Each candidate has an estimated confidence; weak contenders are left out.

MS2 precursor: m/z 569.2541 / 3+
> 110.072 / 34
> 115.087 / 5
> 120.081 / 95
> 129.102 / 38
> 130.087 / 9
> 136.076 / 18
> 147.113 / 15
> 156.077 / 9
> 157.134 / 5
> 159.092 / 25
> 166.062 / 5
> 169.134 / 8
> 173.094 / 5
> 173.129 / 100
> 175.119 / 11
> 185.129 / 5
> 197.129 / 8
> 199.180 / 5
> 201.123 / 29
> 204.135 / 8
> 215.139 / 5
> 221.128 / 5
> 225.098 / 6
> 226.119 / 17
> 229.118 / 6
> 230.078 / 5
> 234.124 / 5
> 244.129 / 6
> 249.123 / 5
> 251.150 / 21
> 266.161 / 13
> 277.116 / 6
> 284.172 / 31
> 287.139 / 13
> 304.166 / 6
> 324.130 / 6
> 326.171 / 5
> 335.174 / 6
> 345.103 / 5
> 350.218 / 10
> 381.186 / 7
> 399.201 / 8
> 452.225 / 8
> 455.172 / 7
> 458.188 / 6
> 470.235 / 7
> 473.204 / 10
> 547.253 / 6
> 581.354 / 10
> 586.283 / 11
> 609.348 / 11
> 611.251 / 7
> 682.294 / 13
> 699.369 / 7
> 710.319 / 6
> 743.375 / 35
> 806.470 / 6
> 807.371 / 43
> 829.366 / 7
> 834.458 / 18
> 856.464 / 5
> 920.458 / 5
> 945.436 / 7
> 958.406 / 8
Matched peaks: {"147.113": "y1 +K", "284.172": "y2 +H", "399.201": "y3 +N[Deamidated]", "470.235": "y4 +A", "251.150": "b2 +LH", "350.218": "b3 +V", "682.294": "b6 +C[Carbamidomethyl]DG", "829.366": "b7 +F", "958.406": "b8 +E", "129.102": "y1-H2O", "130.087": "y1-NH3", "266.161": "y2-H2O", "381.186": "y3-H2O", "452.225": "y4-H2O", "324.130": "internal-AN[Deamidated]H", "455.172": "internal-MAN[Deamidated]H", "110.072": "imm(H)", "120.081": "imm(F)"}
Peptide call: LHVC[Carbamidomethyl]DGFEFMAN[Deamidated]HK - very strong, 98%
PTMs: carbamidomethylation on C4 and deamidation on N12
Elemental formula: C75H108N20O22S2
Intensity explained: 38%
Bond coverage: 9 of 13
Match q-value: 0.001
Neutral mass: 1704.740 Da
Stretches of unproven order: L1-H2, C4-G6, F9-M10

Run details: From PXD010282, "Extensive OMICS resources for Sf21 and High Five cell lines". Species in the dataset: Spodoptera frugiperda and Trichoplusia ni. Recorded for this sample: strain: Sf21; material: cells; extract: tryptic peptides, high pH reversed-phase prefractionated; method: MaxQuant Andromeda peak list, HCD FTMS. Peptides were produced with trypsin as the protease. Charge deconvolution was applied to those fragments whose charge was readable.